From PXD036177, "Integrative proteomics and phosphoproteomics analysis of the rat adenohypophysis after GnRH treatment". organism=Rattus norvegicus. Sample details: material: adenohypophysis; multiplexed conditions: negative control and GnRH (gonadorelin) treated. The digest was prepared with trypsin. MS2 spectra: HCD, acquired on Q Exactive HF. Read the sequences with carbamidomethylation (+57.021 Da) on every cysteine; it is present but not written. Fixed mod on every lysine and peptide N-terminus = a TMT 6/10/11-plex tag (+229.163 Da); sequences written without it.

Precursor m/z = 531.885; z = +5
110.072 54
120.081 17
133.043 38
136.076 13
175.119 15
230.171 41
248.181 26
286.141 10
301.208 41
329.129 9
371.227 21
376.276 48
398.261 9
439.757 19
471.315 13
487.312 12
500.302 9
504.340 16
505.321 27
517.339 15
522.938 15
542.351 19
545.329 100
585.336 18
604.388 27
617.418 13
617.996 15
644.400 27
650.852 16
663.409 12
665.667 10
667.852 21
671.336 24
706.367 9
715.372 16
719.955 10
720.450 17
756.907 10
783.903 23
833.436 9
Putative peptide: APFVCSVVHEGLHN[Deamidated]HHVEK [strong]
Mods: deamidation on N14; Formula: C113[13C]8H185N31[15N]2O32S; Share of listed intensity explained: 72%; Bonds covered: 14 of 18; Neutral mass: 2654.389 Da; Order not fixed by the main ion series: S6-V7, G11-N14
Peak identities: imm H at 110.072; imm F at 120.081; imm C(cam) at 133.043; intact tag at 230.171; b1 at 301.208; y4++ at 371.227; y1 at 376.276; b2 at 398.261; y5++ at 439.757; y2-H2O at 487.312; y2 at 505.321; a3 at 517.339; y11+++ at 522.938; b3 at 545.329; y3 at 604.388; y14+++ at 617.996; b4 at 644.400; y9++ at 650.852; y15+++ at 671.336; y10-H2O++ at 706.367; y10++ at 715.372; y11++ at 783.903; y12++ at 833.436